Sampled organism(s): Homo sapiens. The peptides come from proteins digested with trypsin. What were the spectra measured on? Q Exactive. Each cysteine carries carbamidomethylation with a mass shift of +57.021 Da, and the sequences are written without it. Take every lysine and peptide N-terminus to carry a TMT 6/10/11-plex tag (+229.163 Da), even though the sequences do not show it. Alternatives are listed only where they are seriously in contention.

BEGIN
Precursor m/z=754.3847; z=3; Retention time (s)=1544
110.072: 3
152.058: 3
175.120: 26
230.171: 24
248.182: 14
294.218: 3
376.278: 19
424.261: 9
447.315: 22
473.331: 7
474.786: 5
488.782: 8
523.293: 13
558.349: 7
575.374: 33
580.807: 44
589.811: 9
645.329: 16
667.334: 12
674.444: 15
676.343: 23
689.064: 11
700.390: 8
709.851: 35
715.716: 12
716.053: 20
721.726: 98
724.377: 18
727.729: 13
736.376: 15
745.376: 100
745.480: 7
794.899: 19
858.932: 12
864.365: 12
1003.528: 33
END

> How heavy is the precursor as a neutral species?
The calculation (m/z − 1.00728) × 3 returns 2260.132 Da.

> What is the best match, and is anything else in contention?
  KMEES[Phospho]DEEAVQAK (almost certain, 99%)

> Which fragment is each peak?
230.171 intact tag, 294.218 b1^2+, 376.278 y1, 424.261 b3^2+, 447.315 y2, 488.782 b4^2+, 523.293 b5-H3PO4^2+, 558.349 y3-NH3, 575.374 y3, 580.807 b6-H3PO4^2+, 645.329 b7-H3PO4^2+, 674.444 y4, 709.851 b8-H3PO4^2+, 721.726 parent-H3PO4^3+, 745.376 b9-H3PO4^2+, 745.480 y5, 794.899 b10-H3PO4^2+, 858.932 b11-H3PO4^2+

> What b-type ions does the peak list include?
b1, b3 and b4.